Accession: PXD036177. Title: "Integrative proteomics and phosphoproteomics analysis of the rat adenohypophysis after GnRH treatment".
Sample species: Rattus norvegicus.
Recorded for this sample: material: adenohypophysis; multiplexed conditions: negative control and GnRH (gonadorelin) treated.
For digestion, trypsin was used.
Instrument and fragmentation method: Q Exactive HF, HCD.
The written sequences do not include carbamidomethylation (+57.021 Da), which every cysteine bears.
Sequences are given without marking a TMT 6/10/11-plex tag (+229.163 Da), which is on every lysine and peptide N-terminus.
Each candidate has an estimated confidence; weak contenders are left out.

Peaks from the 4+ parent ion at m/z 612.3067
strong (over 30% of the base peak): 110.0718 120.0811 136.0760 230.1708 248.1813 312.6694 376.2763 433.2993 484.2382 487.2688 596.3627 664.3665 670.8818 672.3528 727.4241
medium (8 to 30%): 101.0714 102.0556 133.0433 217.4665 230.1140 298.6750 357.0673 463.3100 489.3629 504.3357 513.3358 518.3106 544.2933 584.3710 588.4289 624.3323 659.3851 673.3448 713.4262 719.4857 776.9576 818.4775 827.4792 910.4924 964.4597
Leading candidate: ADQQYECVAEIGEGAYGK (prob. 90%)
Modifications: only the fixed ones; Explained intensity: 37%; Bonds covered: 7 of 17; Protein's organism: Rattus norvegicus; Precursor neutral mass: 2445.198 Da
Fragment ions: 101.0714: imm(Q), 102.0556: imm(E), 133.0433: imm(C(cam)), 136.0760: imm(Y), 230.1708: intact tag, 376.2763: y1, 433.2993: y2, 544.2933: b3, 596.3627: y3, 672.3528: b4, 910.4924: y7, 964.4597: b6